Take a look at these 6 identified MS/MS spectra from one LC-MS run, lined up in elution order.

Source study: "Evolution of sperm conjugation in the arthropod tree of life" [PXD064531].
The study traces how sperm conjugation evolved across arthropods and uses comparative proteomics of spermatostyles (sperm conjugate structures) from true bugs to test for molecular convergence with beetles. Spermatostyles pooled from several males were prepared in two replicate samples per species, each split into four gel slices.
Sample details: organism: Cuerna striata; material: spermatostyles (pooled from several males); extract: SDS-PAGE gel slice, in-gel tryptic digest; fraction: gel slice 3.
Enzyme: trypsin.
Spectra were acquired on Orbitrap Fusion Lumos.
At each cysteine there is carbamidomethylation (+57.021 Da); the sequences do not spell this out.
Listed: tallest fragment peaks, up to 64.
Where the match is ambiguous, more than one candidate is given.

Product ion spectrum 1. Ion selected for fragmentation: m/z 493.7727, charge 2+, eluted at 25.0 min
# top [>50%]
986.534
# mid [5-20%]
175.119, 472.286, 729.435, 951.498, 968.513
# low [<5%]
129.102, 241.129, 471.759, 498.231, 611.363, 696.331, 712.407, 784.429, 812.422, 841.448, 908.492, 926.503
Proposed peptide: QETRPTVR
ID confidence: high
Error: +0.4 ppm
Precursor neutral mass: 985.531 Da
Assigned peaks: 175.12 is y1, 472.29 is y4, 498.23 is b4-NH3, 611.36 is y5-NH3, 696.33 is b6-NH3, 712.41 is y6-NH3, 729.44 is y6, 784.43 is a7, 812.42 is b7, 841.45 is y7-NH3, 986.53 is parent

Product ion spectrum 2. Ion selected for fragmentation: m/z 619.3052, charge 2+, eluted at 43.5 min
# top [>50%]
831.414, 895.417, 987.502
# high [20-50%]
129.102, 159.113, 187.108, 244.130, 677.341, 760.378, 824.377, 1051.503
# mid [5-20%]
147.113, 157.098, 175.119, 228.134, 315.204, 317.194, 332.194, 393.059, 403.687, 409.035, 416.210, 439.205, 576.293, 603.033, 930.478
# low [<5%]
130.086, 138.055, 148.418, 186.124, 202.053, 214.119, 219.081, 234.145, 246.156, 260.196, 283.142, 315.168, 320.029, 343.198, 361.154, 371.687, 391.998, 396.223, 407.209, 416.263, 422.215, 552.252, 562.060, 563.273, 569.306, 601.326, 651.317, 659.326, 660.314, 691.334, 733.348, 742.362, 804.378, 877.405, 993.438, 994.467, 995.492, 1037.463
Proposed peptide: SVGVAM[+15.9949]TCVAAR
ID confidence: very high
Error: +0.3 ppm
Precursor neutral mass: 1236.596 Da
Assigned peaks: 129.10 is int. VG-CO, 157.10 is int. VG, 159.11 is a2, 175.12 is y1, 187.11 is b2, 219.08 is int. AM[+15.9949], 228.13 is int. GVA, 244.13 is b3, 246.16 is y2, 315.20 is a4, 317.19 is y3, 343.20 is b4, 361.15 is int. TCV, 396.22 is b5-H2O, 403.69 is y7-H2O 2+, 416.26 is y4, 439.21 is y8-H2O 2+, 576.29 is y5, 659.33 is y6-H2O, 660.31 is y6-NH3, 677.34 is y6, 760.38 is y7-CH4SO, 824.38 is y7, 831.41 is y8-CH4SO, 877.41 is y8-H2O, 895.42 is y8, 930.48 is y9-CH4SO, 987.50 is y10-CH4SO, 1051.50 is y10

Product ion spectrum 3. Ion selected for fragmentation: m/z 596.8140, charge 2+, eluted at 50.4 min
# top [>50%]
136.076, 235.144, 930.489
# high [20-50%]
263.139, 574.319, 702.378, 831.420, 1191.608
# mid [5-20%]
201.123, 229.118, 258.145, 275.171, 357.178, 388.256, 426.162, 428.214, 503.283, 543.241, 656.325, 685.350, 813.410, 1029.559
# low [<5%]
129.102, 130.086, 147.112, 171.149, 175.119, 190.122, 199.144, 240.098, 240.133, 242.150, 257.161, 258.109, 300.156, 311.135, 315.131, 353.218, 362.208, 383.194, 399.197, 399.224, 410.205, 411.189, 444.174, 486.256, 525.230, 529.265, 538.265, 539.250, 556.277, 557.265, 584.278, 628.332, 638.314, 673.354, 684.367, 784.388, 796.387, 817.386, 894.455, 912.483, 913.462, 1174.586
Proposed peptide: YVVEQADLQK
ID confidence: very high
Error: -0.1 ppm
Precursor neutral mass: 1191.613 Da
Assigned peaks: 129.10 is y1-H2O, 130.09 is y1-NH3, 136.08 is imm. Y, 147.11 is y1, 171.15 is int. VV-CO, 199.14 is int. VV, 201.12 is int. VE-CO, 229.12 is int. VE, 235.14 is a2, 240.10 is int. EQ-H2O, 242.15 is int. LQ, 257.16 is y2-H2O, 258.11 is int. EQ, 258.15 is y2-NH3, 263.14 is b2, 275.17 is y2, 300.16 is int. ADL, 315.13 is int. QAD, 357.18 is int. VEQ, 362.21 is b3, 388.26 is y3, 428.21 is int. VEQA, 444.17 is int. EQAD, 486.26 is y4-NH3, 503.28 is y4, 574.32 is y5, 684.37 is y6-H2O, 685.35 is y6-NH3, 702.38 is y6, 813.41 is y7-H2O, 831.42 is y7, 912.48 is y8-H2O, 913.46 is y8-NH3, 930.49 is y8, 1029.56 is y9

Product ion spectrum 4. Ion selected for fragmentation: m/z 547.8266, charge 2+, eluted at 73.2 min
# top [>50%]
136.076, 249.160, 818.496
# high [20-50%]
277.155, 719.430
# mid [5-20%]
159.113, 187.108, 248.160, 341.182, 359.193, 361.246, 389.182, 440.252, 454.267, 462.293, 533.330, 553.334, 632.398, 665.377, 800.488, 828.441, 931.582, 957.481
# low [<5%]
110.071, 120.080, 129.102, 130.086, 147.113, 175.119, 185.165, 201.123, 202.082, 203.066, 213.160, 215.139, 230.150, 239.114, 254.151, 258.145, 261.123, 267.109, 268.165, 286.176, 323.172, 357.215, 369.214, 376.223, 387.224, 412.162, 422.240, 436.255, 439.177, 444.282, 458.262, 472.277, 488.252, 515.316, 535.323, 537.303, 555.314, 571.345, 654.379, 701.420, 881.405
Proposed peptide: YIVSVATLTK
ID confidence: very high
Error: +0.3 ppm
Precursor neutral mass: 1093.639 Da
Assigned peaks: 129.10 is y1-H2O, 130.09 is y1-NH3, 136.08 is imm. Y, 147.11 is y1, 159.11 is int. VS-CO, 185.17 is int. IV-CO, 187.11 is int. VS, 213.16 is int. IV, 215.14 is int. TL, 230.15 is y2-H2O, 248.16 is y2, 249.16 is a2, 258.15 is int. SVA, 268.17 is int. VSV-H2O, 277.16 is b2, 286.18 is int. VSV, 357.22 is int. VSVA, 359.19 is int. SVAT, 361.25 is y3, 376.22 is b3, 387.22 is int. ATLT, 444.28 is y4-H2O, 462.29 is y4, 515.32 is y5-H2O, 533.33 is y5, 632.40 is y6, 701.42 is y7-H2O, 719.43 is y7, 800.49 is y8-H2O, 818.50 is y8, 931.58 is y9

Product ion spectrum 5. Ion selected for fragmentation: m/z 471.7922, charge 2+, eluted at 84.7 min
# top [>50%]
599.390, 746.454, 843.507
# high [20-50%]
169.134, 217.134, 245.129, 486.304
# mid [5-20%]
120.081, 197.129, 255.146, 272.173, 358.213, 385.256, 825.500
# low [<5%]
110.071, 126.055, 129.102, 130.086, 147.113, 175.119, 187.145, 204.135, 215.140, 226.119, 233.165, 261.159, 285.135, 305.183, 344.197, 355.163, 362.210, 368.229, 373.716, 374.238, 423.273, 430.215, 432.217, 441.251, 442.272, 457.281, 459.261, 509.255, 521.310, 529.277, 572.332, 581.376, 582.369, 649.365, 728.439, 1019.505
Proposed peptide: VPFLTLPR
ID confidence: very high
Error: +0.0 ppm
Precursor neutral mass: 941.570 Da
Assigned peaks: 120.08 is imm. F, 169.13 is a2, 175.12 is y1, 187.15 is int. LT-CO, 197.13 is b2, 215.14 is int. LT, 217.13 is int. PF-CO, 233.17 is int. FL-CO, 245.13 is int. PF, 255.15 is y2-NH3, 261.16 is int. FL, 272.17 is y2, 344.20 is b3, 358.21 is int. PFL, 362.21 is int. FLT, 368.23 is y3-NH3, 385.26 is y3, 457.28 is b4, 459.26 is int. PFLT, 486.30 is y4, 581.38 is y5-H2O, 599.39 is y5, 728.44 is y6-H2O, 746.45 is y6, 825.50 is y7-H2O, 843.51 is y7

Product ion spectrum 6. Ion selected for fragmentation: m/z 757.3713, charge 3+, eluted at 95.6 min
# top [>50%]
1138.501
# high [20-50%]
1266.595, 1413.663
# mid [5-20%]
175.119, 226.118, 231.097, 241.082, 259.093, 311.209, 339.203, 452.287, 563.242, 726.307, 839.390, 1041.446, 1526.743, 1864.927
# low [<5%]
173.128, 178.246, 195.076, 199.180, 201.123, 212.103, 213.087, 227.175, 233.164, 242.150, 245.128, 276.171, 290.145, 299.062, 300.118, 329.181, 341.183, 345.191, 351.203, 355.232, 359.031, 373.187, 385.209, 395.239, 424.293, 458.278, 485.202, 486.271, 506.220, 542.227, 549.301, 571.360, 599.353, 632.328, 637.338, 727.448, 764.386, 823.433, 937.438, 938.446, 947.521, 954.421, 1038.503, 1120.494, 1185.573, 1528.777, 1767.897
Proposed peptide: EEFPGAIIFKPSDIYGSEDR
ID confidence: very high
Error: +0.8 ppm
Precursor neutral mass: 2269.092 Da
Assigned peaks: 175.12 is y1, 199.18 is int. II-CO, 226.12 is int. PGA, 227.18 is int. II, 231.10 is a2, 241.08 is b2-H2O, 242.15 is int. GAI, 245.13 is int. FP, 259.09 is b2, 276.17 is int. FK, 290.15 is y2, 300.12 is int. PSD, 339.20 is int. PGAI, 355.23 is int. GAII, 373.19 is int. FPGA, 452.29 is int. PGAII, 485.20 is b4-H2O, 506.22 is y4, 542.23 is b5-H2O, 563.24 is y5, 599.35 is int. PGAIIF, 726.31 is y6, 764.39 is b14-NH3 2+, 839.39 is y7, 954.42 is y8, 1041.45 is y9, 1120.49 is y10-H2O, 1138.50 is y10, 1266.60 is y11, 1413.66 is y12, 1526.74 is y13, 1767.90 is y16, 1864.93 is y17
Apparently also in the isolation window: SIQFVDWSPTGFK (2+, m/z 756.38): 201.12 is b2, 329.18 is b3, 351.20 is y3, 549.30 is y5, 937.44 is y8